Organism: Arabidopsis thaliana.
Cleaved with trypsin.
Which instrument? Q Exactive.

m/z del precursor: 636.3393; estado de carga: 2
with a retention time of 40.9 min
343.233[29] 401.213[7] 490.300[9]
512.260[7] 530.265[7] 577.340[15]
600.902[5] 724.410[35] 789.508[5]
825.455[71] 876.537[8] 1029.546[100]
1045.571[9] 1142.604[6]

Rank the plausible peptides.
1. ELGFTFSFPVK (firm, 98%)

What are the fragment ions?
343.233 y3, 490.300 y4, 577.340 y5, 724.410 y6, 825.455 y7, 1029.546 y9, 1142.604 y10, 530.265 b5-H2O

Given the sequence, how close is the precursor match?
Taking 636.3372 as the calculated m/z, the error equals +3.4 ppm.

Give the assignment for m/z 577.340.
The peak at m/z 577.340 belongs to y5, i.e. the last 5 residues (SFPVK), charge 1+.

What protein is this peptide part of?
Hexokinase-1 (HXK1, Q42525), residues 171 to 181; number of other genes with the same peptide: 10.